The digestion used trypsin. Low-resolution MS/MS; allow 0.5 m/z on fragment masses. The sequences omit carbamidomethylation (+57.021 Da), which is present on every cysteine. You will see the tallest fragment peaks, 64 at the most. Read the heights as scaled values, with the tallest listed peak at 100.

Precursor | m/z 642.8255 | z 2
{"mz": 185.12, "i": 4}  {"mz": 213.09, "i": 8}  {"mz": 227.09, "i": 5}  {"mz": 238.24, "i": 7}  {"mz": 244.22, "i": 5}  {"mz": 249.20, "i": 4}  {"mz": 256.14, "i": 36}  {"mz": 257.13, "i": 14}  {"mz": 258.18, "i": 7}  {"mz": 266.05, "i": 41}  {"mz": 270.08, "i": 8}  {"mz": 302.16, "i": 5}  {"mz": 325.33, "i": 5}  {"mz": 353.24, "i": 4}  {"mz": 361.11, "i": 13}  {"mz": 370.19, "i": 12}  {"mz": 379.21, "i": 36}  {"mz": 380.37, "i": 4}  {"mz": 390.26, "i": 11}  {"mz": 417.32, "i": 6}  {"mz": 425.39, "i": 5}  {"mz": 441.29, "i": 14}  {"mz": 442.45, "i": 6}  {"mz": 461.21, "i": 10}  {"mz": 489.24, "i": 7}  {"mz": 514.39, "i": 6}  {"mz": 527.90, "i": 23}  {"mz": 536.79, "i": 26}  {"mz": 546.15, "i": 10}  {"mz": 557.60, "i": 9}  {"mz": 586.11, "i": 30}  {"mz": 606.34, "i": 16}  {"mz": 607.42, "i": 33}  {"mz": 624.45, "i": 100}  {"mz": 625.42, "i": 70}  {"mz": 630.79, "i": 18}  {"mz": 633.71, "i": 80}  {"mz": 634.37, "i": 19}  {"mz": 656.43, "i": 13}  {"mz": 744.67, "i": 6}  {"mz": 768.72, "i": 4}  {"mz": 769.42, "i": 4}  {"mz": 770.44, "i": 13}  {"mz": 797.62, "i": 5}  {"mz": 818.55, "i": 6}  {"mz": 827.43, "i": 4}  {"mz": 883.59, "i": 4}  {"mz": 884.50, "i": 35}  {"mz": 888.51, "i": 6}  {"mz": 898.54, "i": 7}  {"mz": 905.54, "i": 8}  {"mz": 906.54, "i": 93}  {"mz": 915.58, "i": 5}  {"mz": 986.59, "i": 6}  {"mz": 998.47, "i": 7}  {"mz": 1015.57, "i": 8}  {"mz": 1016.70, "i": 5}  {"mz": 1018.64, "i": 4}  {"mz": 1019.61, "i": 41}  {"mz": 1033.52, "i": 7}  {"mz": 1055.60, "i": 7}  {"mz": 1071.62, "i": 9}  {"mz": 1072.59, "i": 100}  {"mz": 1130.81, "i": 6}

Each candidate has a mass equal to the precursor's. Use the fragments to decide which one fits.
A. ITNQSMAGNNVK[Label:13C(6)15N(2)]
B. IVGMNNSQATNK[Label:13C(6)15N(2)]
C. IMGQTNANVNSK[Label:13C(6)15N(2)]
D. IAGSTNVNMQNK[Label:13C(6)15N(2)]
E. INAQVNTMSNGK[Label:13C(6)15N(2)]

B
The counts of b and y ions that match are 2 for A, 14 for B, 3 for C, 6 for D and 4 for E.

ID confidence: 0.99
Peak assignments: 185.12 a2 | 213.09 b2 | 270.08 b3 | 353.24 y3-NH3 | 370.19 y3 | 441.29 y4 | 527.90 y10-H2O(2+) | 536.79 y10(2+) | 633.71 precursor-H2O(2+) | 656.43 y6 | 770.44 y7 | 827.43 b8-NH3 | 884.50 y8 | 898.54 b9-NH3 | 915.58 b9 | 1015.57 y9 | 1016.70 y9+i | 1055.60 y10-NH3 | 1072.59 y10